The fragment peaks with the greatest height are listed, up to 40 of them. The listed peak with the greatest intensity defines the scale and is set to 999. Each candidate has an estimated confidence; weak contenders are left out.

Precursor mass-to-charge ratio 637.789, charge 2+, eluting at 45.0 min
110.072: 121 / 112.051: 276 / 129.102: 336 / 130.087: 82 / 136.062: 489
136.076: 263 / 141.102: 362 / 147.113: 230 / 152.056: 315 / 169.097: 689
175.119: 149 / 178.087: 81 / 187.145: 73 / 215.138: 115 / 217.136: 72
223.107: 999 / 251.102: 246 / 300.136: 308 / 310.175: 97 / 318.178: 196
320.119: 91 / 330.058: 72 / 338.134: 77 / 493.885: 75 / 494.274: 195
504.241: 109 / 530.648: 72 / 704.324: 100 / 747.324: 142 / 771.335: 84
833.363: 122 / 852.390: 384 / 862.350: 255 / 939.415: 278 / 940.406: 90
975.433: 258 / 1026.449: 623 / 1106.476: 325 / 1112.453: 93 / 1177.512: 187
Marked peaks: 147.113 y1, 318.178 y3, 504.241 y5, 747.324 y7, 862.350 y8, 975.433 y9, 1106.476 y10, 1177.512 y11, 169.097 b2, 300.136 b3, 771.335 b7, 129.102 y1-H2O, 130.087 y1-NH3, 141.102 a2
Putative IDs: {"PAMLDNEADGNK": "99%"}
Monoisotopic mass: 1273.5609 Da
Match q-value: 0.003
From protein: Ubiquitin carboxyl-terminal hydrolase 7 (Usp7, Q6A4J8)
Position in protein: 636-647
Protein's organism: Mus musculus
Observed mass: 1273.563 Da
Residues whose order the peaks leave open: N6-E7, A8-D9, G10-N11

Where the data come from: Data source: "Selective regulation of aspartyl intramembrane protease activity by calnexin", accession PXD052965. The specimen is from Mus musculus. Sample details: material: testis; treatment: immunoprecipitation with anti-SPPL2c beads; extract: 0.5% DDM lysate, on-bead tryptic digest. The proteins underwent trypsin digestion. The mass spectrometer used for acquisition was Q Exactive HF.